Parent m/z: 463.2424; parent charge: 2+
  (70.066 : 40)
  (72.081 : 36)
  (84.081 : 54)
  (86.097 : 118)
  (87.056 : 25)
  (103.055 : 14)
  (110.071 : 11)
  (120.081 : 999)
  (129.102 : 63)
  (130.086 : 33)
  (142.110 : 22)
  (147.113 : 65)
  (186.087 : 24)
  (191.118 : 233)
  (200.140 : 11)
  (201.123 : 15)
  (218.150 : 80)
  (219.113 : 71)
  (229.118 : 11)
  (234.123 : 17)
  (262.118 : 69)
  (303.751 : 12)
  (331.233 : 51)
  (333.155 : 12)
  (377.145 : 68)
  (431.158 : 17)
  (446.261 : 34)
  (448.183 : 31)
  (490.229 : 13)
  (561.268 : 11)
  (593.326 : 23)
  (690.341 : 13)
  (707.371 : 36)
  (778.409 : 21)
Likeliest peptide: FANFDIAK
ID confidence: 0.99
Lower-ranked matches: none in contention
Modifications: none
Monoisotopic mass: 924.4705 Da
Matched intensity: 93%
Bond coverage: 7 of 7
Residues the ladder does not order: none
Fragment assignments:
- 120.081: imm F
- 191.118: a2
- 86.097: imm L/I
- 218.150: y2
- 219.113: b2
- 262.118: int NF
- 377.145: int NFD
- 147.113: y1
- 129.102: y1-H2O
- 84.081: imm K-NH3
- 331.233: y3
- 707.371: y6
- 446.261: y4
- 130.086: y1-NH3
- 448.183: int ANFD
- 87.056: imm N
- 186.087: int AN
- 593.326: y5
- 778.409: y7
- 234.123: int NF-CO
- 201.123: y2-NH3
- 690.341: y6-NH3
- 490.229: int NFDI
- 333.155: b3
- 229.118: int DI
- 200.140: y2-H2O

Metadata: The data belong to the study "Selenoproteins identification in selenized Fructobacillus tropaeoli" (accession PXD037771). The sample material stems from Fructobacillus tropaeoli. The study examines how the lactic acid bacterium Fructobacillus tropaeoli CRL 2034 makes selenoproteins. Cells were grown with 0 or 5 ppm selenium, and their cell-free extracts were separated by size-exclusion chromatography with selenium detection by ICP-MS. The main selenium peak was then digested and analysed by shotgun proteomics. Sample details: strain: CRL 2034; material: cell-free extract; medium: MRSf; time: 24 h growth; extract: size-exclusion chromatography selenium peak fraction, trypsin digest. Digest: trypsin. MS2 spectra: HCD, acquired on Q Exactive HF.